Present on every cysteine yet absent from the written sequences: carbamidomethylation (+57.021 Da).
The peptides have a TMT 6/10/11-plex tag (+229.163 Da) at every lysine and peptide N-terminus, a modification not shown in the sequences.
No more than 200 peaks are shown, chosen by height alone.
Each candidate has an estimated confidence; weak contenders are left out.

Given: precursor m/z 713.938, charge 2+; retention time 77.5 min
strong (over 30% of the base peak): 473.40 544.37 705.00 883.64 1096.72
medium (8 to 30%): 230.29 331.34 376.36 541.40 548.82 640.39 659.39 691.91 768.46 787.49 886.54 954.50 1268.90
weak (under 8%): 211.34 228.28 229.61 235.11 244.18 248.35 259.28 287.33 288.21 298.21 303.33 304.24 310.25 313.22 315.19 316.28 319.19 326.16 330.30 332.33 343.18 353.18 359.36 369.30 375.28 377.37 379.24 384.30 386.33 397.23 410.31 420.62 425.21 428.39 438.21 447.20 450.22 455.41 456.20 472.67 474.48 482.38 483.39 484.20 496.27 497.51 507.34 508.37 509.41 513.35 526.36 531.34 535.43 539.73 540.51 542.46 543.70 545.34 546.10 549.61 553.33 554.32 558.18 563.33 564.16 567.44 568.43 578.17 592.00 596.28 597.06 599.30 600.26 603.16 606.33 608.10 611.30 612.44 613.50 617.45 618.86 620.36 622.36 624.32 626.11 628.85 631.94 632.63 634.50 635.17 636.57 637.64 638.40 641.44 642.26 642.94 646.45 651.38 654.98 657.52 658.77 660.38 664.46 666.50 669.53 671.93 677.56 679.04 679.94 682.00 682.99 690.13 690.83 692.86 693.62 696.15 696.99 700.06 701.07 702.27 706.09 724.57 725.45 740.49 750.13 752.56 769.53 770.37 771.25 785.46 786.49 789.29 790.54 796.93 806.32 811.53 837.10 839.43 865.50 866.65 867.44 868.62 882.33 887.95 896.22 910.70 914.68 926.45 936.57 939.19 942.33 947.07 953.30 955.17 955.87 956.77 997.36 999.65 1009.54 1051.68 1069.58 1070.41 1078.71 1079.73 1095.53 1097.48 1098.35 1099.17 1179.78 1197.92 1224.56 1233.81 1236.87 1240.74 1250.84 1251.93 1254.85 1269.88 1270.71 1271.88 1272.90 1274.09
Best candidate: TPLVQDAPK
Confidence: 0.99
Mods: only the fixed ones | Calculated monoisotopic mass: 1425.8597 Da | Bond coverage: 7 of 8 | Protein's organism: Paratrimastix pyriformis | Residues whose order the peaks leave open: P2-L3
Ion assignments: {"376.36": "y1", "473.40": "y2", "544.37": "y3", "659.39": "y4", "787.49": "y5", "886.54": "y6", "1096.72": "y8", "548.82": "y8++", "331.34": "b1", "541.40": "b3", "640.39": "b4", "768.46": "b5", "883.64": "b6", "954.50": "b7", "526.36": "y3-H2O", "770.37": "y5-NH3", "865.50": "b6-H2O", "303.33": "a1", "513.35": "a3", "612.44": "a4", "705.00": "parent-H2O++", "377.37": "y1 isotope", "474.48": "y2 isotope", "542.46": "b3 isotope", "545.34": "y3 isotope", "660.38": "y4 isotope", "771.25": "y5-NH3 isotope", "866.65": "b6-H2O isotope"}

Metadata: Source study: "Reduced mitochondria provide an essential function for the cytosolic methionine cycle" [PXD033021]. Sample organism: Paratrimastix pyriformis. Conditions of this sample: material: cells; tmt channels: differential centrifugation subcellular fractions (LOPIT). The proteins had been digested by trypsin. The instrument was Orbitrap Fusion, and the fragmentation method was CID. Fragment m/z values are accurate only to about 0.5.